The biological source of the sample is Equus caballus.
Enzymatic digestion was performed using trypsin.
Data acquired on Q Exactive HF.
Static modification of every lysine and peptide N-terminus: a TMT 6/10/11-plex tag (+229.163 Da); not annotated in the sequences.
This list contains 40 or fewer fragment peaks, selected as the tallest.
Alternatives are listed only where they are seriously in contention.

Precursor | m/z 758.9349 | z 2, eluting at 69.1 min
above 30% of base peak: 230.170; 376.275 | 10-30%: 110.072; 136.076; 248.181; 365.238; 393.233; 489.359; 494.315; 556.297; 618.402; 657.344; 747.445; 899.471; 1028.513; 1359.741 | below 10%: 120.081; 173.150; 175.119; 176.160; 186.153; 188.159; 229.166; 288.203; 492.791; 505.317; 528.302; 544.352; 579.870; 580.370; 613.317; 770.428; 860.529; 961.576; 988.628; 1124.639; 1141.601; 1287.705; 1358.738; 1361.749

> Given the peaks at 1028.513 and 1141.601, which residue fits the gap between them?
Here the gap is 113.088, a match for leucine or isoleucine (L/I) with its residue mass of 113.084.

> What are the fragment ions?
y1 = 376.275; y2 = 489.359; y3 = 618.402; y4 = 747.445; y5 = 860.529; y6 = 961.576; y7 = 1124.639; b1 = 393.233; b2 = 556.297; b3 = 657.344; b4 = 770.428; b5 = 899.471; b6 = 1028.513; b7 = 1141.601; a1 = 365.238; a2 = 528.302; imm(Y) = 136.076; tag ion = 230.170

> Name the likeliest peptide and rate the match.
YYTLEEIK
Certainty: very high

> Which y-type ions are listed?
y1, y2, y3, y4, y5, y6 and y7.

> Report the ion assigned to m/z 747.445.
m/z 747.445, ion y4, the last 4 residues (EEIK), charge 1+.